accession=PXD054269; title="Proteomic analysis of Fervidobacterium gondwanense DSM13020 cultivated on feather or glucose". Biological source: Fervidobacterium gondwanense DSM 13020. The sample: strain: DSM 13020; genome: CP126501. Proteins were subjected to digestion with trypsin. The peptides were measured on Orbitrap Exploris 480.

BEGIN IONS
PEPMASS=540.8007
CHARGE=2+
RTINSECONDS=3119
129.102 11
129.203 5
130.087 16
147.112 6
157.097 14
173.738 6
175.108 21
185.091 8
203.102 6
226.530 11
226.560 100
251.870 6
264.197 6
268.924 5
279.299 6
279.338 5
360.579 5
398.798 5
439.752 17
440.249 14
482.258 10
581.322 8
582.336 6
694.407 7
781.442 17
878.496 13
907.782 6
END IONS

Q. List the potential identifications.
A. TTPSIVSFTK
Match probability: 99%

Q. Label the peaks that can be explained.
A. y1-18 (129.102), y1-17 (130.087), y1 (147.112), a2 (175.108), b2-18 (185.091), b2 (203.102), y8^2 (439.752), y4 (482.258), y5 (581.322), y6 (694.407), y7 (781.442), y8 (878.496)

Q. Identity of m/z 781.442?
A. You are looking at y7 at m/z 781.442, which corresponds to the last 7 residues (SIVSFTK), charge 1+.